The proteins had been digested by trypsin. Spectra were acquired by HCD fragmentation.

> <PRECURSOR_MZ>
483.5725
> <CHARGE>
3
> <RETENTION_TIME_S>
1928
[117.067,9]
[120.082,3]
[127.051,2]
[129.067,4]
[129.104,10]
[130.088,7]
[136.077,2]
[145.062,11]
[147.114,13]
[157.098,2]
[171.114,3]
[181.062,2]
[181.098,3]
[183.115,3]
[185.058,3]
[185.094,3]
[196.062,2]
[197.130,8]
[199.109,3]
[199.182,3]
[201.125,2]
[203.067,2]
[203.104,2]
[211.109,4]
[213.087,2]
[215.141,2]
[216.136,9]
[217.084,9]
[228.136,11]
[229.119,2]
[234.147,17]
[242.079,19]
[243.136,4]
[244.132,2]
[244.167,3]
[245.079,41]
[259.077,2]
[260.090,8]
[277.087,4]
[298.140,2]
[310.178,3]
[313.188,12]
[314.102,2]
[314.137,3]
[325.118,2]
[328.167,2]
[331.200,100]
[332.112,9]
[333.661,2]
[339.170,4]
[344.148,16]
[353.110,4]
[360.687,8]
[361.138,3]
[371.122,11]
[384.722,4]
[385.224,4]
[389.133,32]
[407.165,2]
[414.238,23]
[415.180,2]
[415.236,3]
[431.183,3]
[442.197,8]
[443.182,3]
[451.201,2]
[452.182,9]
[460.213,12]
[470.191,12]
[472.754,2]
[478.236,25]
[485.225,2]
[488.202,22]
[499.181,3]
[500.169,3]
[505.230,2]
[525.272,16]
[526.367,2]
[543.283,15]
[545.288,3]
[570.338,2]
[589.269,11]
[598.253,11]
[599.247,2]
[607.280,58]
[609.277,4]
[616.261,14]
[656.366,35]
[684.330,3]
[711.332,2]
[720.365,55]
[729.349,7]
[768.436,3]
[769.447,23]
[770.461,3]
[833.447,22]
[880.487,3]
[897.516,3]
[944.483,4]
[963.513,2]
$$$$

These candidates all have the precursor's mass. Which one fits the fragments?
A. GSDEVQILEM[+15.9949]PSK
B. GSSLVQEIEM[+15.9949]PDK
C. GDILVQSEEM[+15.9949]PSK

A, that is, GSDEVQILEM[+15.9949]PSK. Matches among the b and y ions: 14 for A, 2 for B and 5 for C.

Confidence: near certain, 99%
Ions assigned: {"147.114": "y_1", "234.147": "y_2", "331.200": "y_3", "478.236": "y_4", "607.280": "y_5", "720.365": "y_6", "360.687": "y_6^2", "833.447": "y_7", "145.062": "b_2", "260.090": "b_3", "389.133": "b_4", "488.202": "b_5", "616.261": "b_6", "729.349": "b_7", "129.104": "y_1-18", "130.088": "y_1-17", "216.136": "y_2-18", "313.188": "y_3-18", "157.098": "y_3-18^2", "414.238": "y_4-64", "543.283": "y_5-64", "589.269": "y_5-18", "656.366": "y_6-64", "769.447": "y_7-64", "897.516": "y_8-64", "944.483": "y_8-17", "127.051": "b_2-18", "242.079": "b_3-18", "371.122": "b_4-18", "470.191": "b_5-18", "598.253": "b_6-18", "711.332": "b_7-18", "117.067": "a_2", "361.138": "a_4", "185.058": "internal SD-18", "185.094": "internal PS", "201.125": "internal EV-28", "203.067": "internal SD", "211.109": "internal EV-18", "215.141": "internal LE-28", "217.084": "internal DE-28", "228.136": "internal VQ", "229.119": "internal EV", "243.136": "internal LE", "245.079": "internal DE", "259.077": "internal EM[+15.9949]-18", "277.087": "internal EM[+15.9949]", "314.102": "internal SDE-18", "332.112": "internal SDE", "344.148": "internal DEV", "431.183": "internal SDEV"}